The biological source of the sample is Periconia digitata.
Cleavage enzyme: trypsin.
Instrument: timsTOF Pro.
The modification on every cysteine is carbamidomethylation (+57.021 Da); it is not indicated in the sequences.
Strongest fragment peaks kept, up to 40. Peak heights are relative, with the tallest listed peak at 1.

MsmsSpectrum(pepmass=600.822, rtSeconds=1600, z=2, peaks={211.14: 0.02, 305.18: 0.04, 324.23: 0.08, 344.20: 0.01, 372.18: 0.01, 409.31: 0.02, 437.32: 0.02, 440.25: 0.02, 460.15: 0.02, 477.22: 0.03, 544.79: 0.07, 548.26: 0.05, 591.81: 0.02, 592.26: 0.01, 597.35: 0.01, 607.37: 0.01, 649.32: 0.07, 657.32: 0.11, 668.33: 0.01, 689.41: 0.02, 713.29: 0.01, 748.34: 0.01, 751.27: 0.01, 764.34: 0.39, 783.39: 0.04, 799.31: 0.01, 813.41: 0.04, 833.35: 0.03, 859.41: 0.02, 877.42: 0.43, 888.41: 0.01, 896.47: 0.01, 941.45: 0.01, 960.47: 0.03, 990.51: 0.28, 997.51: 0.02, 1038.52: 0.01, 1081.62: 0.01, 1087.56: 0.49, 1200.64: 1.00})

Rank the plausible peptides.
LPLIDTAGDTGK
Reliability: confident

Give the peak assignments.
211.14 b_2 | 305.18 y_3 | 324.23 b_3 | 437.32 b_4 | 477.22 y_5 | 548.26 y_6 | 649.32 y_7 | 764.34 y_8 | 859.41 y_9-H2O | 877.42 y_9 | 896.47 b_9 | 990.51 y_10 | 997.51 b_10 | 1087.56 y_11 | 1200.64 prec

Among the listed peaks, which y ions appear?
y3, y5, y6, y7, y8, y9, y10 and y11.

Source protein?
NmrA-like domain-containing protein (PDIGIT_LOCUS443, A0A9W4XD40), residues 189 to 200.

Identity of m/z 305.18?
m/z: 305.18 | Ion: y_3 | Description: the last 3 residues (TGK), charge 1+